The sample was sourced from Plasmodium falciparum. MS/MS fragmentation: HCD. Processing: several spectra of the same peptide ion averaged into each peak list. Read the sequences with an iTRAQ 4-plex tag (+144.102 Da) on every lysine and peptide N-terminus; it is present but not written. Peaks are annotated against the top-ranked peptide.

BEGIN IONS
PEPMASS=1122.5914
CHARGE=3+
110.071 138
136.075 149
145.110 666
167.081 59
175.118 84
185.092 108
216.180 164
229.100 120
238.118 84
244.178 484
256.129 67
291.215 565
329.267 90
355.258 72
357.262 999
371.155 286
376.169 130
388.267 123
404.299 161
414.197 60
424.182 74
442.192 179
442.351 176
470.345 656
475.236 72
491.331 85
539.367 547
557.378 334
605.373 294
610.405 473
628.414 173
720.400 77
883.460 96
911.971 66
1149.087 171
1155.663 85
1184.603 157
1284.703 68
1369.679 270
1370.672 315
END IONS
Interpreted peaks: 110.071 imm. H, 136.075 imm. Y, 145.110 intact tag, 167.081 PS-18 internal, 185.092 PS internal, 216.180 a1, 229.100 PM internal, 238.118 SAP-18 internal, 244.178 b1, 256.129 SAP internal, 291.215 y1, 329.267 a2, 357.262 b2, 371.155 PSAD internal, 376.169 PMF internal, 404.299 y2, 442.192 PSADA internal, 442.351 a3, 470.345 b3, 475.236 PMFV internal, 491.331 y3, 539.367 b4-18, 557.378 b4, 605.373 y4, 610.405 b5-18, 628.414 b5, 720.400 y5, 883.460 y6, 911.971 y13(2+), 1149.087 y17(2+), 1155.663 y7, 1184.603 y18(2+), 1284.703 y8, 1369.679 y22(2+)
Proposed peptides:
1) VIISAPSADAPMFVMGVNHEKYDNSLK (confidence 99%)
Modified residues: only the fixed ones | Monoisotopic mass: 3364.7525 Da | Backbone bonds with an ion: 16 of 26